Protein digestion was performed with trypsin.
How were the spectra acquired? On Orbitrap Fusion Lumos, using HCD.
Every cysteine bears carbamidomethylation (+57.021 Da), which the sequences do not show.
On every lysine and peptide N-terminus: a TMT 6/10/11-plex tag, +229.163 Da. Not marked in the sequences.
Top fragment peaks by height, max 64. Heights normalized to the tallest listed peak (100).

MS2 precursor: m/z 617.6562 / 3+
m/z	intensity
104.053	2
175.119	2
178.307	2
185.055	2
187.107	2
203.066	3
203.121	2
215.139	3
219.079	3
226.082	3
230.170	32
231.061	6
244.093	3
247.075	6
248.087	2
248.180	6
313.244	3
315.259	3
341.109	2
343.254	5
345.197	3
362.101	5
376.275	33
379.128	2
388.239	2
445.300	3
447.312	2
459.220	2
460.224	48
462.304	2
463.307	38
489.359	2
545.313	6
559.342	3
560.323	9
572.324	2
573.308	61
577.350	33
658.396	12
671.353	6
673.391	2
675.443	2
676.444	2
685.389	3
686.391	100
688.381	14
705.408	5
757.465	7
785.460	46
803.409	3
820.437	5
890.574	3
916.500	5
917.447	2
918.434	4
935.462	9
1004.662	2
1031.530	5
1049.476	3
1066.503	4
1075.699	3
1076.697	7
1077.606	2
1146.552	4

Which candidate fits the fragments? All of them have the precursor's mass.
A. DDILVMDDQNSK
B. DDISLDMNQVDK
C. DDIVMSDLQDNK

Answer: A (DDILVMDDQNSK).

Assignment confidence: 99%
Matched peaks: {"Imm-M": 104.053, "int. DD-CO": 203.066, "int. MD-CO": 219.079, "tag ion": 230.170, "int. DD": 231.061, "int. DQ": 244.093, "int. MD": 247.075, "b1+": 345.197, "int. MDD": 362.101, "y1+": 376.275, "y2-H2O+": 445.300, "b2+": 460.224, "y2+": 463.307, "a3+": 545.313, "y3-H2O+": 559.342, "y3-NH3+": 560.323, "b3+": 573.308, "y3+": 577.350, "a4+": 658.396, "b4+": 686.391, "y4-NH3+": 688.381, "y4+": 705.408, "a5+": 757.465, "b5+": 785.460, "y5-NH3+": 803.409, "y5+": 820.437, "b6+": 916.500, "y6-H2O+": 917.447, "y6-NH3+": 918.434, "y6+": 935.462, "b7+": 1031.530, "y7-NH3+": 1049.476, "y7+": 1066.503, "b8+": 1146.552}